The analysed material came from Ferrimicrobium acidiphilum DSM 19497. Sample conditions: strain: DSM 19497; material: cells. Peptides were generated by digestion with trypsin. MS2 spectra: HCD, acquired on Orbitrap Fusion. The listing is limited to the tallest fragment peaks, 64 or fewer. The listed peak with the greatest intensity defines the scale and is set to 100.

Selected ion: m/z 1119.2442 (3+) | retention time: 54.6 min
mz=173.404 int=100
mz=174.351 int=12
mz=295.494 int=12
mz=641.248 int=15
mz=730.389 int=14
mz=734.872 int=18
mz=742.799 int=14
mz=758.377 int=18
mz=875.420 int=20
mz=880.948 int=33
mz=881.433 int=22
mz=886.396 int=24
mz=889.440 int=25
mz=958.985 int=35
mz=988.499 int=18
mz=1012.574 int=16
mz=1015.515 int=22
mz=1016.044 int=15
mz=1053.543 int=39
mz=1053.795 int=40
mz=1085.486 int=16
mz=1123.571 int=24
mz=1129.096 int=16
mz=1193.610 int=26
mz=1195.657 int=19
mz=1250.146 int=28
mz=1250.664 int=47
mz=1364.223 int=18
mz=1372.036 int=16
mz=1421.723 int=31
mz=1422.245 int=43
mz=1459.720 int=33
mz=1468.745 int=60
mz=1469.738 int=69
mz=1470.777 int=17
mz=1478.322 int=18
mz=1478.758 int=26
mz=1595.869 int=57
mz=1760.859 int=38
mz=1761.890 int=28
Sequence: ASIELDEVIENILRPGFPAMTALGLEQSADR
Match probability: 0.90
Alternatives: -
Modifications: none
Monoisotopic mass: 3354.7130 Da
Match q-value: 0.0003
Organism: Ferrimicrobium acidiphilum
Measured neutral mass: 3354.711 Da
Order not shown by the fragments: A1-L5, E7-V8, N11-I12, P15-F17, P18-A22, G24-R31
Labelled peaks:
ion	m/z
y_8	875.420
y_17++	880.948
y_18++	958.985
y_9	988.499
y_19++	1015.515
y_21++	1129.096
y_22++	1193.610
y_23++	1250.146
y_25++	1364.223
y_26++	1421.723
y_14	1459.720
y_27-NH3++	1469.738
b_14	1595.869
y_17	1760.859